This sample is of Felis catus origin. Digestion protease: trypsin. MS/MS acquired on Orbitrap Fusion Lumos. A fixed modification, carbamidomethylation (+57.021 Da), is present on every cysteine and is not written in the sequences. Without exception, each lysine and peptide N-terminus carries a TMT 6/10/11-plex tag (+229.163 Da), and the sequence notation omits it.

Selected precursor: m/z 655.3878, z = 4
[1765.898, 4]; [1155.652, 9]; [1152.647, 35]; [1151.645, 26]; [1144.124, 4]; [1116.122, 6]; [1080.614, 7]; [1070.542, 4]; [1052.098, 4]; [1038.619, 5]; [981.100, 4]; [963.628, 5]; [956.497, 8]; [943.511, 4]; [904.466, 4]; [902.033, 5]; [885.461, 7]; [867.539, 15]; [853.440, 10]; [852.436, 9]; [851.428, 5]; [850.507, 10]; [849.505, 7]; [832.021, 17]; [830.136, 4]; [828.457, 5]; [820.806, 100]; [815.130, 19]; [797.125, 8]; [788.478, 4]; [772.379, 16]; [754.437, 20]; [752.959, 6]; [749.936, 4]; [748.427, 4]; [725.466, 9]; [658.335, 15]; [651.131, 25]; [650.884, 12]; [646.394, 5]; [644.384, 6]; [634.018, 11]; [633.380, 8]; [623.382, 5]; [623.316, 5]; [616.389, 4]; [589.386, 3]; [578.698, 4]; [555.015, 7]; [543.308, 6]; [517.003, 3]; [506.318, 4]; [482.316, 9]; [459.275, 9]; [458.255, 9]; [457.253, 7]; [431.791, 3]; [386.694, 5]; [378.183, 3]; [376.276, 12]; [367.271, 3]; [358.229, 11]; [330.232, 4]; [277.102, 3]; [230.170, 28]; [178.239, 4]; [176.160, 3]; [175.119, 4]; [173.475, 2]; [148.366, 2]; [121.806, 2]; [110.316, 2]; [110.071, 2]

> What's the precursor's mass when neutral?
It comes to 2617.522 Da, via (m/z − 1.00728) × 4.

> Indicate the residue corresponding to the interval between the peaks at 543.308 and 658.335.
Spacing 115.027 -> aspartate (D), residue mass 115.027.

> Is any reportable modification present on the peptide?
No.

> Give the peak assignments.
y1 +K	376.276
y2++ +K	367.271
y3++ +E	431.791
y4 +T	963.628
y4++	482.316
y6++ +KE	725.466
y7+++ +V	517.003
y8++ +N	832.021
y8+++	555.015
y9++ +A	867.539
y9+++	578.698
y10+++ +L	616.389
y11++ +N	981.100
y12++ +D	1038.619
y14+++ +GQ	754.437
b1 +Q	358.229
b3 +GQ	543.308
b4 +D	658.335
b5 +N	772.379
b6 +L	885.461
b7 +A	956.497
b8 +N	1070.542
b11++ +VKE	828.457
b13++ +TE	943.511
b14+++ +K	748.427
a1	330.232
p-H2O++++	650.884
p-NH3++++	651.131
tag ion	230.170

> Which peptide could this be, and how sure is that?
#1 QGQDNLANVKETEKK (prob. 99%)

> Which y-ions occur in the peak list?
y1, y2, y3, y4, y6, y7, y8, y9, y10, y11, y12 and y14.

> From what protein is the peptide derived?
Endoplasmic reticulum resident protein 29 (ERP29, A0ABI8AEB0), residues 183 to 197.

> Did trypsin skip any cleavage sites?
2, after K10 and K14.

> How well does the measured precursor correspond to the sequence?
Error in ppm: +0.4 (calculated m/z 655.3875).